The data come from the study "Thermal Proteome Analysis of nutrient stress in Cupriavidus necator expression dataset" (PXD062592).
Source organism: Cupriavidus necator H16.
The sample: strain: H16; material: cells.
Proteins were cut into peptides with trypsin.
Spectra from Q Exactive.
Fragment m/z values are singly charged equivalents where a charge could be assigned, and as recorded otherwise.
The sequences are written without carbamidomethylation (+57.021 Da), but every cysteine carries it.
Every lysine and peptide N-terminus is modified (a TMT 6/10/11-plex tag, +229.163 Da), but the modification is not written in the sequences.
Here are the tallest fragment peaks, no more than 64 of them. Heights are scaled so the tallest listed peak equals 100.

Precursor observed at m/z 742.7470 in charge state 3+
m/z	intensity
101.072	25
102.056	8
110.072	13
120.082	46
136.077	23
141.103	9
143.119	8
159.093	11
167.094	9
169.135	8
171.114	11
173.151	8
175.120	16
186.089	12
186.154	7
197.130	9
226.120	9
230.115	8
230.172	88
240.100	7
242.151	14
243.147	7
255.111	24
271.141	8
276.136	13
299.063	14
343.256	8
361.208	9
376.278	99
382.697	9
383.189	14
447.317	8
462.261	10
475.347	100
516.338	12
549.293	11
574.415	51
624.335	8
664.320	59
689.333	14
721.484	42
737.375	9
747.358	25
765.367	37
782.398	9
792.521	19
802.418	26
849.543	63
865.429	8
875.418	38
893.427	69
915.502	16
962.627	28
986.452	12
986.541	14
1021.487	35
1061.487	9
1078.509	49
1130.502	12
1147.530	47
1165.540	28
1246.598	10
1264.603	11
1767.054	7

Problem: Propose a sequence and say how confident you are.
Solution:
1. MTSDTQQGSVIGAFVVK - 99%

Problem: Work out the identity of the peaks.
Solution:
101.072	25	Q immonium
102.056	8	unknown
110.072	13	unknown
120.082	46	F immonium
136.077	23	unknown
141.103	9	unknown
143.119	8	internal-IG-CO
159.093	11	unknown
167.094	9	unknown
169.135	8	unknown
171.114	11	internal-IG
173.151	8	unknown
175.120	16	unknown
186.089	12	internal-QG
186.154	7	unknown
197.130	9	unknown
226.120	9	unknown
230.115	8	internal-TQ
230.172	88	cleaved tag
240.100	7	unknown
242.151	14	internal-IGA
243.147	7	unknown
255.111	24	unknown
271.141	8	unknown
276.136	13	internal-GAF
299.063	14	unknown
343.256	8	unknown
361.208	9	b1
376.278	99	y1
382.697	9	unknown
383.189	14	unknown
447.317	8	unknown
462.261	10	b2
475.347	100	y2
516.338	12	unknown
549.293	11	b3
574.415	51	y3
624.335	8	unknown
664.320	59	b4
689.333	14	unknown
721.484	42	y4
737.375	9	a5
747.358	25	b5-H2O
765.367	37	b5
782.398	9	unknown
792.521	19	y5
802.418	26	unknown
849.543	63	y6
865.429	8	a6
875.418	38	b6-H2O
893.427	69	b6
915.502	16	unknown
962.627	28	y7
986.452	12	unknown
986.541	14	unknown
1021.487	35	b7
1061.487	9	b8-NH3
1078.509	49	b8
1130.502	12	unknown
1147.530	47	b9-H2O
1165.540	28	b9
1246.598	10	b10-H2O
1264.603	11	b10
1767.054	7	unknown

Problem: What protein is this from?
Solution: ABC-type transporter, periplasmic component: HAAT family (H16_A3630, Q0K5N4), residues 149 to 165.

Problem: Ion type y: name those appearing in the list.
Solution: y1, y2, y3, y4, y5, y6 and y7.

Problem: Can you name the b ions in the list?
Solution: b1, b2, b3, b4, b5, b6, b7, b8, b9 and b10.

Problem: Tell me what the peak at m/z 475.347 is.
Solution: mz=475.347; ion=y2; description=the last 2 residues (VK), charge 1+